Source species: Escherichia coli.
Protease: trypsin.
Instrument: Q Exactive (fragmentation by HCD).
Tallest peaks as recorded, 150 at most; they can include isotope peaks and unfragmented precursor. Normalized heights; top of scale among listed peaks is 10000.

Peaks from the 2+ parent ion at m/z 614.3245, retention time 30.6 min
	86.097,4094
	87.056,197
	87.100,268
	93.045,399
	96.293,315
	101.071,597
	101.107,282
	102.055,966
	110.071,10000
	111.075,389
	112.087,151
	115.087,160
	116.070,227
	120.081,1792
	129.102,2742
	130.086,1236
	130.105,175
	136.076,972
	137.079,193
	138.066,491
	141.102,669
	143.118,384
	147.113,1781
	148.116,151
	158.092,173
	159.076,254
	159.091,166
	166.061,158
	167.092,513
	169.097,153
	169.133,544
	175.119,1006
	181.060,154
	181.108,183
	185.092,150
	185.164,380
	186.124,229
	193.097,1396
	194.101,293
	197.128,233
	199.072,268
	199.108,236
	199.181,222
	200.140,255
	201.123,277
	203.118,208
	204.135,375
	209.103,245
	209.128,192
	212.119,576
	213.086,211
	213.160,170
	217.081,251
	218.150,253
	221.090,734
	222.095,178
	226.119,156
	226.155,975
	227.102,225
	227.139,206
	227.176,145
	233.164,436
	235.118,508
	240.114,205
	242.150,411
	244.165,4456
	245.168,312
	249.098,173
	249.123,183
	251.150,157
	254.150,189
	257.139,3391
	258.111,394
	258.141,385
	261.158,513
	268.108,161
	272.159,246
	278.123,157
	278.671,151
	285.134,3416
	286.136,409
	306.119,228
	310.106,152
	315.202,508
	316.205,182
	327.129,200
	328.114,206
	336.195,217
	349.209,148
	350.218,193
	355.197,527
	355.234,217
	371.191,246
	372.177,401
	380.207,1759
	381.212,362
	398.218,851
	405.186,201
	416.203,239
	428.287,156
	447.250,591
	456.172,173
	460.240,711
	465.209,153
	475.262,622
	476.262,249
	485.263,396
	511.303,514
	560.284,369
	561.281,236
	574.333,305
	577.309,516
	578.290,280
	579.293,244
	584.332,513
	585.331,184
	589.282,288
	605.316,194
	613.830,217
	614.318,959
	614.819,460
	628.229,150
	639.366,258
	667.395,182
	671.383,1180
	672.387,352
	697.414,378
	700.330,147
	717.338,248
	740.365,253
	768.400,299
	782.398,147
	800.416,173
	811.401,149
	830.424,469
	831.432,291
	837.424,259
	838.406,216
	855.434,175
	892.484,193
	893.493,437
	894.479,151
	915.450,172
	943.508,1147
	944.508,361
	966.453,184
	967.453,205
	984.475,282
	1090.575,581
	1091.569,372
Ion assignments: 147.113 y1, 244.165 y2, 460.240 y4, 589.282 y5, 717.338 y6, 830.424 y7, 943.508 y8, 1090.575 y9, 285.134 b2, 398.218 b3, 511.303 b4, 639.366 b5, 768.400 b6, 855.434 b7, 984.475 b8, 129.102 y1-H2O, 130.086 y1-NH3, 226.155 y2-H2O, 227.139 y2-NH3, 355.197 y3-H2O, 380.207 b3-H2O, 837.424 b7-H2O, 838.406 b7-NH3, 967.453 b8-NH3, 257.139 a2, 605.316 precursor-H2O++, 614.318 precursor++, 199.072 int(ES-H2O), 199.108 int(EP-CO), 199.181 int(LL-CO), 217.081 int(ES), 227.102 int(EP), 227.176 int(LL), 233.164 int(FL-CO), 242.150 int(LQ), 261.158 int(FL), 355.234 int(LLQ), 371.191 int(LQE), 86.097 Imm-L/I, 101.071 Imm-Q, 101.107 Imm-K, 102.055 Imm-E, 110.071 Imm-H, 120.081 Imm-F, 87.100 Imm-L/I iso1, 111.075 Imm-H iso1, 130.105 y1-H2O iso1, 148.116 y1 iso1, 245.168 y2 iso1, 258.141 a2 iso1, 286.136 b2 iso1, 381.212 b3-H2O iso1, 614.819 precursor++ iso1, 831.432 y7 iso1, 944.508 y8 iso1, 1091.569 y9 iso1
Candidate peptides:
1) HFLLQESEPK | 99%
Modified residues: none; Theoretical neutral mass: 1226.6295 Da; Explained intensity: 65%; Source protein: Lipophilic envelope-spanning tunnel protein B (letB, P76272); Location: 857-866; Taxon: Escherichia coli; Neutral mass: 1226.634 Da